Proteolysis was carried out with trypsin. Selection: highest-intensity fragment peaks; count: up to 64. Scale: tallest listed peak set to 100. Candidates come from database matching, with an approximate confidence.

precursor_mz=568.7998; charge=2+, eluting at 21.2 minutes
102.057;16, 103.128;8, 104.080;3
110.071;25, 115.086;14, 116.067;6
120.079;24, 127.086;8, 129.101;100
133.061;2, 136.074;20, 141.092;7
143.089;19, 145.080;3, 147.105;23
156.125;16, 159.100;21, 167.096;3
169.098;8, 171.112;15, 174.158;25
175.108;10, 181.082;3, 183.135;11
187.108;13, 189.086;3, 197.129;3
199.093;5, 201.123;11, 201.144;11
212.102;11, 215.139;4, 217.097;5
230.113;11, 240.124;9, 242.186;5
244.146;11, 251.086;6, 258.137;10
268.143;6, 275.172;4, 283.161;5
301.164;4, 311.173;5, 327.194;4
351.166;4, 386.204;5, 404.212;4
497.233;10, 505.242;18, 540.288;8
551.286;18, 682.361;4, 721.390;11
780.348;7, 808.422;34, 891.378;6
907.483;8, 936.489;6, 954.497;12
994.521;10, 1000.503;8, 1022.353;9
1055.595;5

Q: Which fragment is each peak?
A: 275.172 [y2 +QK], 404.212 [y3 +E], 551.286 [y4 +F], 721.390 [y6 +AV], 808.422 [y7 +S], 907.483 [y8 +V], 994.521 [y9 +S], 230.113 [b3 +AAS], 386.204 [y3-H2O], 212.102 [b3-H2O], 311.173 [b4-H2O], 115.086 [a2], 120.079 [Imm-F]

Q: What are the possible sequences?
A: AASVSAVFEQK
Confidence in the match: 99%

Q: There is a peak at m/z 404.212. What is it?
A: The annotation at m/z 404.212 is y3, which stands for the last 3 residues (EQK), charge 1+.

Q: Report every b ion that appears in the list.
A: b3.